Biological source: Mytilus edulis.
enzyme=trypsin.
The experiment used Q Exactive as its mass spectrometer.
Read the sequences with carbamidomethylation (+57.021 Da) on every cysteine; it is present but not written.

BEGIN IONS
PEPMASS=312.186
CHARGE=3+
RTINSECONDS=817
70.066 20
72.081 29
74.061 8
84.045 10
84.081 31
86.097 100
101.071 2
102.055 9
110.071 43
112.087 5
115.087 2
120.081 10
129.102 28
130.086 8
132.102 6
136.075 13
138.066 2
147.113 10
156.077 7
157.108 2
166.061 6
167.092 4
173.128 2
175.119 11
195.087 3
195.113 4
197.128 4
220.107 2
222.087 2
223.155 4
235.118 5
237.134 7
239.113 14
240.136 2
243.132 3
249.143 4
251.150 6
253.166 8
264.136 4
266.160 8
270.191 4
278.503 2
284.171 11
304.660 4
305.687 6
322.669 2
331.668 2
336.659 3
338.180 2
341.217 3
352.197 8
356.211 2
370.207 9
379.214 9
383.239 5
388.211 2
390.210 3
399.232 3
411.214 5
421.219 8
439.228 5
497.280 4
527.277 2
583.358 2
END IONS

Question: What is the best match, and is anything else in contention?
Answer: THLSLVHK
ID confidence: 99%
Other candidates: n/a

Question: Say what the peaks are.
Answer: imm(V) = 72.08 | y1++ = 74.06 | imm(K-NH3) = 84.08 | imm(L/I) = 86.10 | imm(H) = 110.07 | y1-H2O+ = 129.10 | y1-NH3+ = 130.09 | y1+ = 147.11 | internal HL-CO = 223.16 | internal VH = 237.13 | b2+ = 239.11 | internal HL = 251.15 | y2-H2O+ = 266.16 | y7+++ = 278.50 | y2+ = 284.17 | internal HLS = 338.18 | b3+ = 352.20 | y3+ = 383.24 | b4-H2O+ = 421.22 | b4+ = 439.23 | y5+ = 583.36